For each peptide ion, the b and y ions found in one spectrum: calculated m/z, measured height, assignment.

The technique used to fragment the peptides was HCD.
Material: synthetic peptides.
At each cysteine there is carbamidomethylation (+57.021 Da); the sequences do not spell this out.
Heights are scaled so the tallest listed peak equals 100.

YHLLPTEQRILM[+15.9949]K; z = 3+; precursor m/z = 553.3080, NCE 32
147.113 [8] <y(1)+>
294.148 [8] <y(2)+>
301.130 [98] <b(2)+>
312.679 [1] <b(5)++>
363.203 [1] <b(6)++>
402.742 [8] <y(6)++>
407.232 [3] <y(3)+>
414.214 [36] <b(3)+>
467.263 [1] <y(7)++>
517.787 [4] <y(8)++>
527.298 [10] <b(4)+>
566.313 [100] <y(9)++>
569.804 [3] <b(9)++>
622.855 [31] <y(10)++>
626.346 [4] <b(10)++>
676.417 [2] <y(5)+>
679.397 [26] <y(11)++>
682.888 [3] <b(11)++>
725.398 [3] <b(6)+>
747.927 [3] <y(12)++>
756.406 [1] <b(12)++>
804.476 [3] <y(6)+>
854.441 [1] <b(7)+>
933.519 [3] <y(7)+>
1034.566 [4] <y(8)+>
1131.619 [14] <y(9)+>
1244.703 [1] <y(10)+>

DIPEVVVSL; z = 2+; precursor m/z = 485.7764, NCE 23
132.102 [44] <y(1)+>
219.134 [100] <y(2)+>
229.118 [32] <b(2)+>
318.202 [7] <y(3)+>
326.171 [23] <b(3)+>
554.282 [17] <b(5)+>
653.350 [28] <b(6)+>
742.435 [45] <y(7)+>
752.419 [7] <b(7)+>
839.451 [7] <b(8)+>

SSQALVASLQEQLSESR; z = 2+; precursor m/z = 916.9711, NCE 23
175.119 [4] <y(1)+>
262.151 [16] <y(2)+>
303.130 [7] <b(3)+>
374.167 [28] <b(4)+>
391.194 [12] <y(3)+>
478.226 [28] <y(4)+>
487.251 [37] <b(5)+>
586.320 [45] <b(6)+>
591.310 [13] <y(5)+>
624.315 [1] <y(11)++>
657.357 [27] <b(7)+>
673.849 [1] <y(12)++>
719.368 [13] <y(6)+>
730.391 [3] <y(13)++>
744.389 [10] <b(8)+>
765.910 [2] <y(14)++>
829.939 [6] <y(15)++>
848.411 [23] <y(7)+>
857.473 [6] <b(9)+>
976.469 [46] <y(8)+>
985.531 [6] <b(10)+>
1089.553 [24] <y(9)+>
1114.574 [6] <b(11)+>
1176.585 [67] <y(10)+>
1242.632 [6] <b(12)+>
1247.623 [100] <y(11)+>
1346.691 [53] <y(12)+>
1355.717 [12] <b(13)+>
1442.749 [4] <b(14)+>
1459.775 [13] <y(13)+>
1530.812 [7] <y(14)+>
1571.791 [2] <b(15)+>
1658.823 [1] <b(16)+>

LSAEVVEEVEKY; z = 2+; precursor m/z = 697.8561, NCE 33
182.081 [21] <y(1)+>
201.123 [63] <b(2)+>
272.160 [14] <b(3)+>
310.176 [69] <y(2)+>
401.203 [51] <b(4)+>
439.219 [43] <y(3)+>
448.224 [1] <y(7)++>
500.271 [23] <b(5)+>
538.287 [30] <y(4)+>
599.340 [6] <b(6)+>
667.330 [34] <y(5)+>
728.383 [7] <b(7)+>
796.372 [61] <y(6)+>
857.425 [7] <b(8)+>
895.441 [100] <y(7)+>
956.494 [4] <b(9)+>
994.509 [58] <y(8)+>
1123.552 [28] <y(9)+>
1194.589 [35] <y(10)+>
1281.621 [30] <y(11)+>

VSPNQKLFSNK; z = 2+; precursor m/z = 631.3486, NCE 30
147.113 [14] <y(1)+>
187.108 [8] <b(2)+>
261.156 [3] <y(2)+>
348.188 [5] <y(3)+>
489.772 [5] <y(8)++>
495.256 [7] <y(4)+>
538.298 [100] <y(9)++>
581.814 [29] <y(10)++>
608.340 [6] <y(5)+>
736.435 [5] <y(6)+>
767.441 [1] <b(7)+>
864.494 [4] <y(7)+>
914.509 [1] <b(8)+>
978.537 [5] <y(8)+>
1075.589 [13] <y(9)+>
1162.621 [1] <y(10)+>

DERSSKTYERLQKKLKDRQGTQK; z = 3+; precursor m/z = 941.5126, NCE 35
147.113 [4] <y(1)+>
245.077 [8] <b(2)+>
275.171 [5] <y(2)+>
376.219 [5] <y(3)+>
401.178 [37] <b(3)+>
433.241 [6] <y(4)+>
488.210 [6] <b(4)+>
561.299 [9] <y(5)+>
601.354 [6] <y(10)++>
626.799 [31] <b(10)++>
665.402 [5] <y(11)++>
703.337 [7] <b(6)+>
717.400 [100] <y(6)+>
747.371 [11] <b(12)++>
811.418 [15] <b(13)++>
832.427 [21] <y(7)+>
864.024 [28] <y(14)++>
875.466 [16] <b(14)++>
932.008 [7] <b(15)++>
960.522 [19] <y(8)+>
996.055 [29] <b(16)++>
1053.569 [41] <b(17)++>
1060.600 [10] <y(17)++>
1073.606 [22] <y(9)+>
1096.491 [14] <b(9)+>
1124.648 [8] <y(18)++>
1201.701 [13] <y(10)+>
1211.680 [15] <y(20)++>

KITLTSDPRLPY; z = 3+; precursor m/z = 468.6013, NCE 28
182.081 [11] <y(1)+>
242.186 [5] <b(2)+>
279.134 [20] <y(2)+>
279.186 [3] <b(5)++>
323.190 [43] <y(5)++>
343.234 [7] <b(3)+>
380.703 [3] <y(6)++>
392.218 [3] <y(3)+>
424.219 [1] <y(7)++>
456.318 [26] <b(4)+>
506.793 [11] <b(9)++>
548.319 [4] <y(4)+>
557.366 [8] <b(5)+>
563.335 [29] <b(10)++>
611.861 [3] <b(11)++>
644.398 [5] <b(6)+>
645.372 [100] <y(5)+>
759.425 [21] <b(7)+>
847.431 [6] <y(7)+>
856.477 [1] <b(8)+>
948.479 [1] <y(8)+>

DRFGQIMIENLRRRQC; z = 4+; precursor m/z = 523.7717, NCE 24
179.048 [100] <y(1)+>
207.108 [5] <y(4)+++>
302.646 [17] <b(5)++>
334.851 [29] <y(7)+++>
359.188 [10] <b(6)++>
415.560 [6] <y(9)+++>
424.708 [7] <b(7)++>
459.240 [34] <y(10)+++>
476.225 [7] <b(4)+>
481.250 [5] <b(8)++>
496.934 [19] <y(11)+++>
501.772 [15] <y(7)++>
558.628 [9] <y(13)+++>
566.294 [32] <y(8)++>
604.284 [82] <b(5)+>
607.651 [24] <y(14)+++>
622.836 [98] <y(9)++>
688.356 [100] <y(10)++>
717.368 [38] <b(6)+>
744.898 [25] <y(11)++>
848.408 [11] <b(7)+>

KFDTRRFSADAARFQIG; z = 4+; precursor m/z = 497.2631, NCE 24
189.123 [5] <y(2)+>
276.171 [1] <b(2)+>
391.198 [21] <b(3)+>
408.876 [3] <b(10)+++>
432.555 [1] <b(11)+++>
439.230 [3] <y(8)++>
464.250 [1] <y(4)+>
474.749 [1] <y(9)++>
498.936 [1] <y(13)+++>
508.267 [2] <b(13)+++>
532.618 [77] <y(14)+++>
557.290 [2] <b(14)+++>
570.961 [1] <y(15)+++>
599.976 [100] <b(15)+++>
612.810 [1] <b(10)++>
619.983 [6] <y(16)+++>
637.671 [24] <b(16)+++>
648.328 [1] <b(11)++>
691.389 [1] <y(6)+>
762.426 [1] <y(7)+>
899.461 [1] <b(15)++>

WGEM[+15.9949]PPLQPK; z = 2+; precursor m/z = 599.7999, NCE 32
147.113 [10] <y(1)+>
244.108 [14] <b(2)+>
244.166 [53] <y(2)+>
340.211 [7] <y(6)++>
373.151 [15] <b(3)+>
520.186 [12] <b(4)+>
582.361 [14] <y(5)+>
679.414 [100] <y(6)+>
826.449 [10] <y(7)+>
1012.513 [19] <y(9)+>

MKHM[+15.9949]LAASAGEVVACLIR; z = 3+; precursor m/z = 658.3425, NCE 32
175.119 [19] <y(1)+>
288.203 [4] <y(2)+>
364.683 [3] <b(6)++>
400.201 [3] <b(7)++>
401.287 [7] <y(3)+>
443.717 [10] <b(8)++>
479.236 [4] <b(9)++>
507.747 [8] <b(10)++>
561.318 [26] <y(4)+>
572.268 [33] <b(11)++>
621.802 [16] <b(12)++>
632.355 [93] <y(5)+>
657.321 [7] <b(5)+>
728.358 [9] <b(6)+>
731.423 [100] <y(6)+>
799.395 [9] <b(7)+>
830.492 [44] <y(7)+>
886.427 [3] <b(8)+>
957.464 [8] <b(9)+>
959.534 [19] <y(8)+>
1014.486 [8] <b(10)+>
1016.556 [31] <y(9)+>
1087.593 [8] <y(10)+>
1143.529 [14] <b(11)+>
1174.625 [4] <y(11)+>
1242.597 [3] <b(12)+>